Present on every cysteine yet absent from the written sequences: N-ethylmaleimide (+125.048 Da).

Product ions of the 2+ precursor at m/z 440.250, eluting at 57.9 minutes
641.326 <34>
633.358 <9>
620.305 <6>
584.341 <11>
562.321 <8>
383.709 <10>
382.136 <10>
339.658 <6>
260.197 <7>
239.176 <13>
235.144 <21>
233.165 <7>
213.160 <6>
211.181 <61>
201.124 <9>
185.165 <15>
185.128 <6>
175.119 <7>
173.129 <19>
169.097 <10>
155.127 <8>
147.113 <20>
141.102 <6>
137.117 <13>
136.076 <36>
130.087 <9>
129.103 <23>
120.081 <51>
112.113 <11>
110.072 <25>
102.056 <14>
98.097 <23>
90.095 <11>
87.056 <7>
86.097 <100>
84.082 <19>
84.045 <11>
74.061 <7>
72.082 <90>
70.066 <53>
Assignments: none
Plausible peptides: unidentified
Measured neutral mass: 878.485 Da

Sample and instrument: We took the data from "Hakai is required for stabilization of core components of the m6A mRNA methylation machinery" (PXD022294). Sampled organism(s): Drosophila melanogaster. Conditions of this sample: strain: S2R+; material: cells; silac mix: Hakai knockdown (heavy) vs lacZ control knockdown (light), forward. Protease for the digest: trypsin. Recorded with HCD fragmentation (instrument: Q Exactive Plus).